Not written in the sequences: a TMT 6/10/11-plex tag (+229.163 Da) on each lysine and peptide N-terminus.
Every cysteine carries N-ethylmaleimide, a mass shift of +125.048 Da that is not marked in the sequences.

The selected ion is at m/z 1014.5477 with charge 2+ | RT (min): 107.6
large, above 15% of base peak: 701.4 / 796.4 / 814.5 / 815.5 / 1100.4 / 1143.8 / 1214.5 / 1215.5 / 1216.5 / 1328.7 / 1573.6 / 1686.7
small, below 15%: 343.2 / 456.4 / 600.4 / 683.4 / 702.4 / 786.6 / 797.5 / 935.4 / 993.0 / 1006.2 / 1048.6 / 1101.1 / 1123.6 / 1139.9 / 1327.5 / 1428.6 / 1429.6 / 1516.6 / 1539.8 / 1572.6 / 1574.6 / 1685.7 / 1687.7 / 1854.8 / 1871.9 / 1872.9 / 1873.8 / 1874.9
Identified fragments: y9 (1214.5), y10 +I (1327.5), y11 +T (1428.6), y13 +GS (1572.6), y14 +L (1685.7), b1 +L (343.2), b2 +L (456.4), b4 +GS (600.4), b5 +T (701.4), b6 +I (814.5), y8-NH3 (1100.4), b5-H2O (683.4), b6-H2O (796.4), a6 (786.6), b5 13C (702.4), b6-H2O 13C (797.5)
Top hit: LLGSTIPLCSAQWER (90%)
Modified residues: only the fixed ones | Chemical formula: C88[13C]4H147N22[15N]O26S | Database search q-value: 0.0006 | Species: Mus musculus | Observed mass: 2027.081 Da

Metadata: The sample was obtained from Mus musculus. Protease used: trypsin. Recorded with CID fragmentation (instrument: LTQ Orbitrap Velos). Fragment tolerance: 0.5 m/z.